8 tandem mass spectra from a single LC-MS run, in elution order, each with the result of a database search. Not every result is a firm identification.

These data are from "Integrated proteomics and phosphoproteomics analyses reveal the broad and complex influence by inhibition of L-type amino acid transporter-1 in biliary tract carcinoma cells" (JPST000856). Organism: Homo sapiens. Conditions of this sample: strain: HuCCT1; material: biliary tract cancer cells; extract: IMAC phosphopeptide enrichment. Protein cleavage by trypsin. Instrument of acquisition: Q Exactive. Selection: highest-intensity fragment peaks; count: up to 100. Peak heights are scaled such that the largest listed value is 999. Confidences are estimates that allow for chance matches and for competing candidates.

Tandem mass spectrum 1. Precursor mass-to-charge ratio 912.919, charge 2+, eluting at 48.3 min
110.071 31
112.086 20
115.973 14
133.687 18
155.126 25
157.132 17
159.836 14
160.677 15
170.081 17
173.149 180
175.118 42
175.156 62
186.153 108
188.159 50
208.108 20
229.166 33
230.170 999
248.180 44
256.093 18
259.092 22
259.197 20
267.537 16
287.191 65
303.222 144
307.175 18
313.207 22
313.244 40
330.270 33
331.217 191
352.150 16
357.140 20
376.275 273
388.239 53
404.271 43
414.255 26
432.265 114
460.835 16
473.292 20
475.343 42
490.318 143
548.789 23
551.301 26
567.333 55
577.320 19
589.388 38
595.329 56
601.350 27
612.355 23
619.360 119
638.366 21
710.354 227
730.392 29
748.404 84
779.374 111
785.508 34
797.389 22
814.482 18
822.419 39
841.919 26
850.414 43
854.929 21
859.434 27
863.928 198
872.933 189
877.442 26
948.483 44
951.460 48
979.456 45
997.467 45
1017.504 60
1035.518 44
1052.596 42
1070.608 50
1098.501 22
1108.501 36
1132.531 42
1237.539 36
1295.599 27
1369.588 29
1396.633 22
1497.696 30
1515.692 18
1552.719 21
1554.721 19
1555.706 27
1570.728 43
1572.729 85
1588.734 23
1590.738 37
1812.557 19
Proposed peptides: {"(+229.16)-TTYDS(+79.97)AEEENK(+229.16)": "near certain"}
Elemental formula: C68[13C]8H120N15[15N]2O32P; Calculated mass: 1823.8232 Da; Backbone bonds with an ion: 10 of 10; Observed mass: 1823.823 Da; Stretches of unproven order: none
What each peak is: 230.170 (intact tag); 376.275 (y1); 710.354 (b4); 863.928 (prec-H3PO4 2+); 331.217 (b1); 303.222 (a1); 490.318 (y2); 619.360 (y3); 432.265 (b2); 779.374 (b5-H3PO4); 748.404 (y4); 1017.504 (y7-H3PO4); 595.329 (b3); 567.333 (a3); 979.456 (b7-H3PO4); 948.483 (y6); 850.414 (b6-H3PO4); 404.271 (a2); 1132.531 (y8-H3PO4); 1237.539 (b9-H3PO4); 1108.501 (b8-H3PO4); 730.392 (y4-H2O); 601.350 (y3-H2O); 859.434 (y5-H2O); 1295.599 (y9-H3PO4); 414.255 (b2-H2O); 877.442 (y5); 259.092 (internal EE); 1396.633 (y10-H3PO4); 473.292 (y2-NH3); 577.320 (b3-H2O)

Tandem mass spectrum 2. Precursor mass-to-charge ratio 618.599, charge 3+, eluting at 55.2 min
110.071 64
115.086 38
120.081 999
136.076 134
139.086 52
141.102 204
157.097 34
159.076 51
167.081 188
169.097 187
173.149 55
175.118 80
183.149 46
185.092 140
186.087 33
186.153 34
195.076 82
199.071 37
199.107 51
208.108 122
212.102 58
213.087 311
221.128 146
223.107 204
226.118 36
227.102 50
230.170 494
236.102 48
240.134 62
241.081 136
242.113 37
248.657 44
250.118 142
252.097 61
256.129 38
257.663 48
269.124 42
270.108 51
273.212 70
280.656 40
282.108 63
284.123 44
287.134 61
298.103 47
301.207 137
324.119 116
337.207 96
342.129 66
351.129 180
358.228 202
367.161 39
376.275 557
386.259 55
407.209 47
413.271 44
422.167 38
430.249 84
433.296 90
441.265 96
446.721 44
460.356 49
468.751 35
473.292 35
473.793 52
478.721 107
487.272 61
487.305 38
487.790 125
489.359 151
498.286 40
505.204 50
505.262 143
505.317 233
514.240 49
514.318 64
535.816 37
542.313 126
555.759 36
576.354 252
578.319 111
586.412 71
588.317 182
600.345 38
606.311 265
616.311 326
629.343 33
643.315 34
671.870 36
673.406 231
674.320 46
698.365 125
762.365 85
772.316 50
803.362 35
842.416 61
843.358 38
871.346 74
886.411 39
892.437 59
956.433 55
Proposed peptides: {"(+229.16)-AGM(+15.99)TSS(+79.97)PDATTGQTFG": "toss-up", "(+229.16)-AGM(+15.99)TS(+79.97)SPDATTGQTFG": "long shot", "(+229.16)-AGM(+15.99)TSSPDAT(+79.97)TGQTFG": "long shot"}
The site of the modification is ambiguous.
Observed mass: 1852.775 Da
What each peak is for the leading candidate: 120.081 (imm. F); 230.170 (intact tag); 606.311 (b4); 223.107 (y2); 358.228 (b2); 505.262 (b3); 301.207 (b1); 542.313 (b4-CH4SO); 578.319 (a4); 441.265 (b3-CH4SO); 762.365 (b6-H3PO4); 273.212 (a1); 629.343 (b5-CH4SO)

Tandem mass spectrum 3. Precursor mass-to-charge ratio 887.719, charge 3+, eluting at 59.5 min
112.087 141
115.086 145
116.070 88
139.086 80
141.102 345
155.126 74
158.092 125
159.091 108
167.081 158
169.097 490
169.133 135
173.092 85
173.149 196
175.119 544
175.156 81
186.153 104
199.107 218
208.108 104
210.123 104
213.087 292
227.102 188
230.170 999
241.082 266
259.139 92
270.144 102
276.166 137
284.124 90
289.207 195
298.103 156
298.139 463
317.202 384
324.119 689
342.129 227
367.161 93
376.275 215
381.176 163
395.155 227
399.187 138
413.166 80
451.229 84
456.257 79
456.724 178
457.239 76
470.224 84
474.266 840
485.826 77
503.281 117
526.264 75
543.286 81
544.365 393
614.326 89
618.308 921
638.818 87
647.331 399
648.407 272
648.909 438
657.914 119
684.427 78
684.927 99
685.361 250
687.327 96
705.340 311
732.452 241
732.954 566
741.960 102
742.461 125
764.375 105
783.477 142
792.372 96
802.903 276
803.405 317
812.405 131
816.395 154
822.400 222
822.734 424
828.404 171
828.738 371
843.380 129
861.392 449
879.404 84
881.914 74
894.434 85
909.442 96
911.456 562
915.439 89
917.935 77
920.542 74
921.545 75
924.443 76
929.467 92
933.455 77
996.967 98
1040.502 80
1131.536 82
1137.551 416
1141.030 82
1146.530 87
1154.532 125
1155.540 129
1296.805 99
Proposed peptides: {"(+229.16)-SWDSSS(+79.97)PVDRPEPEAAS(+79.97)PTTR": "very likely"}
Elemental formula: C103[13C]4H168N29[15N]O45P2; Calculated mass: 2660.1360 Da; Backbone bonds with an ion: 8 of 20; Observed mass: 2660.135 Da; Stretches of unproven order: S6-S17, P18-T19
What each peak is: 230.170 (intact tag); 618.308 (b3); 474.266 (y4); 911.456 (y9-H3PO4); 175.119 (y1); 298.139 (internal PEA); 861.392 (b6-H3PO4); 1137.551 (y11-H3PO4); 647.331 (y12-H3PO4 2+); 317.202 (b1); 803.405 (y15-H3PO4 2+ isotope); 705.340 (b4); 802.903 (y15-H3PO4 2+); 685.361 (y7-H3PO4); 289.207 (a1); 112.087 (imm. R-NH3); 276.166 (y2); 843.380 (y15-NH3 2+); 158.092 (y1-NH3); 503.281 (b2); 159.091 (imm. W); 764.375 (a5); 792.372 (b5); 687.327 (b4-H2O); 259.139 (y2-NH3); 614.326 (y6-H3PO4); 543.286 (y5-H3PO4); 1040.502 (y10-H3PO4); 456.257 (y4-H2O); 457.239 (y4-NH3)

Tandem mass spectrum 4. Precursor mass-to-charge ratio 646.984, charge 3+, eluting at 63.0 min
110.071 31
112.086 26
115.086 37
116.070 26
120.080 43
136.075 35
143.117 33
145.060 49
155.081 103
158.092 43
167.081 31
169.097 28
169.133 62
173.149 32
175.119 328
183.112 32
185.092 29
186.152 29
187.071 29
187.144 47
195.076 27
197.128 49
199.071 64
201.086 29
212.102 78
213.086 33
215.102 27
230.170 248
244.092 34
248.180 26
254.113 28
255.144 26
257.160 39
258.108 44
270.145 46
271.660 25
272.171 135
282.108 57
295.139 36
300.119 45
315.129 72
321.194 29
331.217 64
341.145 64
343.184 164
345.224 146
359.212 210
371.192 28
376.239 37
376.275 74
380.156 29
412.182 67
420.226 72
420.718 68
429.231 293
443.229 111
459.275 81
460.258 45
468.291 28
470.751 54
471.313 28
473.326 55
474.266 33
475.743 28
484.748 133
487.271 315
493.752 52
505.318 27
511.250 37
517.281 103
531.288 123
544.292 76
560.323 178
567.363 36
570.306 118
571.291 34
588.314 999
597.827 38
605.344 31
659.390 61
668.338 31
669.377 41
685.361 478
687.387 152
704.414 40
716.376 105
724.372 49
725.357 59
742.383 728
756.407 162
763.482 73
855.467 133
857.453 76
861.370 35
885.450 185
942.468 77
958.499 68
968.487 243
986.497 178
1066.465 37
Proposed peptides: {"(+229.16)-EQTVS(+79.97)ETLGPGGEAVR": "likely", "(+229.16)-EQT(+79.97)VSETLGPGGEAVR": "long shot"}
The site of the modification is ambiguous.
Observed mass: 1937.930 Da
What each peak is for the leading candidate: 588.314 (b3); 742.383 (y8); 685.361 (y7); 175.119 (y1); 487.271 (b2); 230.170 (intact tag); 359.212 (b1); 885.450 (b6-H3PO4); 986.497 (b7-H3PO4); 560.323 (a3); 343.184 (y7 2+); 756.407 (b5-H3PO4); 687.387 (b4); 345.224 (y3); 855.467 (y9); 531.288 (y5); 570.306 (b3-H2O); 155.081 (internal GP); 459.275 (a2); 212.102 (internal GPG); 315.129 (internal GGEA); 412.182 (internal PGGEA); 331.217 (a1); 341.145 (internal PGGE); 659.390 (a4); 725.357 (y8-NH3); 724.372 (y8-H2O); 258.108 (internal GEA); 158.092 (y1-NH3); 669.377 (b4-H2O); 257.160 (y2-NH3); 511.250 (internal PGGEAV); 1066.465 (b7-H2O); 571.291 (b3-NH3); 244.092 (internal GGE); 474.266 (y4); 668.338 (y7-NH3); 201.086 (internal EA); 187.071 (internal GE); 112.086 (imm. R-NH3)

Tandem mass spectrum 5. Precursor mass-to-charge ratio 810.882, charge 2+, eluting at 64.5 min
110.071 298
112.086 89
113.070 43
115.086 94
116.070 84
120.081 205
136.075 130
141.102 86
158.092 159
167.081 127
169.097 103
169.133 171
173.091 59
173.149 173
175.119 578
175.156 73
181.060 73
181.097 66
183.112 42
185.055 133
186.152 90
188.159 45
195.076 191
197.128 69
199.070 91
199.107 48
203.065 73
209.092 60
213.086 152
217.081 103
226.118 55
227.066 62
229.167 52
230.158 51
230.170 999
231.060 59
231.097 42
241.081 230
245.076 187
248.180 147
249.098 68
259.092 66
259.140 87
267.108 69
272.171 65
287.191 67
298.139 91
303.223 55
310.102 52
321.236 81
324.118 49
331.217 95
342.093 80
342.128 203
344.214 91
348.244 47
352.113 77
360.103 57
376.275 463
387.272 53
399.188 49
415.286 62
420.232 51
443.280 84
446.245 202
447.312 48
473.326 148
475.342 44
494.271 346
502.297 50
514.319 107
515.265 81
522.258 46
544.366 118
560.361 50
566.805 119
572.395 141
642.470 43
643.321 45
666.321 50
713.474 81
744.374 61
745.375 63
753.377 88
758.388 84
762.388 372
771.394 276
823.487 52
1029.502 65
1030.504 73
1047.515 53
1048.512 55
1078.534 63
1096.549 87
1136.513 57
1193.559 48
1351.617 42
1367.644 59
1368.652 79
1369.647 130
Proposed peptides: {"(+229.16)-TDS(+79.97)QTIGDFATR": "very likely"}
Elemental formula: C62[13C]4H107N17[15N]O27P; Calculated mass: 1619.7395 Da; Backbone bonds with an ion: 5 of 11; Observed mass: 1619.749 Da; Stretches of unproven order: S3-I6, G7-D8, F9-T11
What each peak is: 230.170 (intact tag); 175.119 (y1); 494.271 (y4); 120.081 (imm. F); 446.245 (b2); 158.092 (y1-NH3); 331.217 (b1); 112.086 (imm. R-NH3); 259.140 (y2-NH3); 515.265 (b3-H3PO4); 1030.504 (b8-H3PO4 isotope); 1029.502 (b8-H3PO4); 744.374 (b5-H3PO4); 303.223 (a1); 666.321 (y6); 643.321 (b4-H3PO4)

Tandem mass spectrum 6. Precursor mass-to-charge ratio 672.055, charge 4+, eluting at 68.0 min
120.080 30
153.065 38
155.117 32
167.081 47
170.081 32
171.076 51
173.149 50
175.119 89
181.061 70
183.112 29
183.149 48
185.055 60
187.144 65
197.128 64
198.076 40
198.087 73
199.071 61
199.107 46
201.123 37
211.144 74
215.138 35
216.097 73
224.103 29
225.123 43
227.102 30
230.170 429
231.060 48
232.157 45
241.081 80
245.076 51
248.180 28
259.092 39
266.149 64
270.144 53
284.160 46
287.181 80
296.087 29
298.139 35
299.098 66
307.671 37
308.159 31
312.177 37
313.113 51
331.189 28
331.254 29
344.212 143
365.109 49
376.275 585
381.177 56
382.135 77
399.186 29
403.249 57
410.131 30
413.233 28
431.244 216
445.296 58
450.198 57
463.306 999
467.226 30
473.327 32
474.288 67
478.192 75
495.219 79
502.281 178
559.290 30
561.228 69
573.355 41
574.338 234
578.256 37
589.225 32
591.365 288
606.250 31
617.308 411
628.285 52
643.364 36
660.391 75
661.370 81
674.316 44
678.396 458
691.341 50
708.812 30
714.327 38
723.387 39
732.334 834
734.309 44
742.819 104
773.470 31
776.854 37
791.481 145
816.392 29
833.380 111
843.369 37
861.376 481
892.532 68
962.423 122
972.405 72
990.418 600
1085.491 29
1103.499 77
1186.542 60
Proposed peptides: {"(+229.16)-NSADDEELT(+79.97)NDS(+79.97)LTLSQSK(+229.16)": "very likely"}
Elemental formula: C98[13C]8H177N25[15N]2O49P2; Calculated mass: 2684.1873 Da; Backbone bonds with an ion: 14 of 18; Observed mass: 2684.191 Da; Stretches of unproven order: T9-L13
What each peak is: 463.306 (y2); 732.334 (b5); 990.418 (b7); 376.275 (y1); 861.376 (b6); 678.396 (y4); 230.170 (intact tag); 617.308 (b4); 591.365 (y3); 574.338 (y3-NH3); 431.244 (b2); 502.281 (b3); 791.481 (y5); 344.212 (b1); 962.423 (a7); 833.380 (a6); 661.370 (y4-NH3); 287.181 (y3-H2O 2+); 241.081 (internal EE-H2O); 495.219 (internal S(+79.97)LTL); 382.135 (internal S(+79.97)LT); 1103.499 (b8); 660.391 (y4-H2O); 198.087 (internal SQ-H2O); 216.097 (internal SQ); 972.405 (b7-H2O); 892.532 (y6); 474.288 (a3); 187.144 (internal LT-CO); 197.128 (internal LT-H2O); 1186.542 (b9-H3PO4); 445.296 (y2-H2O); 403.249 (a2); 245.076 (internal DE); 231.060 (internal DD); 232.157 (y2 2+); 573.355 (y3-H2O); 259.092 (internal EE); 714.327 (b5-H2O); 843.369 (b6-H2O); 201.123 (internal LS); 215.138 (internal LT); 773.470 (y5-H2O); 1085.491 (b8-H2O); 183.112 (internal LS-H2O); 331.189 (y4-NH3 2+); 413.233 (b2-H2O)

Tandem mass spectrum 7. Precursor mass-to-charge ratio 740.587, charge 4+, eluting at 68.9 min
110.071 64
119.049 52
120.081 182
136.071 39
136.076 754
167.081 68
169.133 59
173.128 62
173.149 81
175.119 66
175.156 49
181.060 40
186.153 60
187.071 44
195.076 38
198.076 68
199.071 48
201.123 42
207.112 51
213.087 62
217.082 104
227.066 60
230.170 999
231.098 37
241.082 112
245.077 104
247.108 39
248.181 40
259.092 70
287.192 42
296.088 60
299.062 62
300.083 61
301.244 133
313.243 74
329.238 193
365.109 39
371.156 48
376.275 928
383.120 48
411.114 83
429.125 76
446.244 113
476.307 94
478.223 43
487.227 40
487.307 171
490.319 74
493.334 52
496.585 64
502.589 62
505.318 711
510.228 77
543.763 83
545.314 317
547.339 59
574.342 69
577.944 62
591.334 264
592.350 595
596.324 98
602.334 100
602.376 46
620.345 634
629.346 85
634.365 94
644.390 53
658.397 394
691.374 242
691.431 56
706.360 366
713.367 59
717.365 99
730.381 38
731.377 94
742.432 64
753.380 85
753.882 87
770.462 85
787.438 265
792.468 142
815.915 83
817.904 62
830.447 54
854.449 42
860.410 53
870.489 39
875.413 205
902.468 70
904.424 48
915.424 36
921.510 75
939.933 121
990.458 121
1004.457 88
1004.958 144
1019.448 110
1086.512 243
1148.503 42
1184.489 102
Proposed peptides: {"(+229.16)-VFDDES(+79.97)DEK(+229.16)EDEEYADEK(+229.16)": "near certain"}
Elemental formula: C115[13C]12H191N23[15N]3O52P; Calculated mass: 2958.3152 Da; Backbone bonds with an ion: 8 of 17; Observed mass: 2958.319 Da; Stretches of unproven order: E5-E13, Y14-A15
What each peak is: 230.170 (intact tag); 376.275 (y1); 136.076 (imm. Y); 505.318 (y2); 620.345 (y3); 706.360 (b4); 591.334 (b3); 875.413 (b11-H3PO4 2+); 329.238 (b1); 120.081 (imm. F); 487.307 (y2-H2O); 1004.958 (b13-H3PO4 2+ isotope); 301.244 (a1); 939.933 (b12-H3PO4 2+); 241.082 (internal EE-H2O); 1019.448 (b7-H3PO4); 245.077 (internal DE); 217.082 (internal DE-CO); 602.334 (y3-H2O); 476.307 (b2); 731.377 (internal DEK(+229.16)E); 1004.457 (b13-H3PO4 2+); 753.882 (b9-H3PO4 2+ isotope); 753.380 (b9-H3PO4 2+); 259.092 (internal EE); 817.904 (b10-H3PO4 2+); 227.066 (internal DE-H2O); 904.424 (b6-H3PO4); 187.071 (internal AD); 1148.503 (b8-H3PO4); 854.449 (y5); 231.098 (internal EE-CO)

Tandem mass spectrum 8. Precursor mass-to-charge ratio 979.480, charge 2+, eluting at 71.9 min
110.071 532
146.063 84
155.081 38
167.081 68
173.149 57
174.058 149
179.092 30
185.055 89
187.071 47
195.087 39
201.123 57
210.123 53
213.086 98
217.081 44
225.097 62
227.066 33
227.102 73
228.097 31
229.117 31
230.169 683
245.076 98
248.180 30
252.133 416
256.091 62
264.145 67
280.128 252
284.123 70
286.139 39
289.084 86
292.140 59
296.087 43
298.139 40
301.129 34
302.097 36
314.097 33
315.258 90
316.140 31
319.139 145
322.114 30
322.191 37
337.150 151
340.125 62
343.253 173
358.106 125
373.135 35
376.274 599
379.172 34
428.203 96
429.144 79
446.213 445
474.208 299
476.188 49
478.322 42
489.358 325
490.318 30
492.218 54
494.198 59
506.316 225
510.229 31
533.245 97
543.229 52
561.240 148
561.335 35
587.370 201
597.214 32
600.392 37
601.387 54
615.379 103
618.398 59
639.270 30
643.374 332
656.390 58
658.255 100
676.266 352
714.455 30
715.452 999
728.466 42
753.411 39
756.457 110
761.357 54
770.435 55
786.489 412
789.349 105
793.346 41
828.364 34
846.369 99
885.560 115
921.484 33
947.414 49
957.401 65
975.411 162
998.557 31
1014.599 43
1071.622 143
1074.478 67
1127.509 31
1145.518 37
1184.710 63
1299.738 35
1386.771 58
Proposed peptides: {"(+42.01)-ASPGHS(+79.97)DLGEVAPEIK(+229.16)": "likely", "(+42.01)-AS(+79.97)PGHSDLGEVAPEIK(+229.16)": "long shot"}
The site of the modification is ambiguous.
Observed mass: 1956.945 Da
What each peak is for the leading candidate: 715.452 (y4); 230.169 (intact tag); 376.274 (y1); 110.071 (imm. H); 786.489 (y5); 676.266 (b7-H3PO4); 489.358 (y2); 474.208 (b5-H2O); 280.128 (b3-H2O); 975.411 (b10-H3PO4); 337.150 (b4-H2O); 561.240 (b6-H3PO4); 1071.622 (y8); 885.560 (y6); 789.349 (b8-H3PO4); 846.369 (b9-H3PO4); 227.102 (internal PE); 1074.478 (b11-H3PO4); 1184.710 (y9); 618.398 (y3); 292.140 (internal PGH); 201.123 (internal DL-CO); 492.218 (b5); 187.071 (internal GE); 1014.599 (y7); 298.139 (b3); 286.139 (internal DLG); 753.411 (y12-H3PO4 2+); 195.087 (internal GH); 155.081 (internal PG); 1145.518 (b12-H3PO4); 600.392 (y3-H2O); 1299.738 (y10); 379.172 (internal SPGH); 229.117 (internal DL)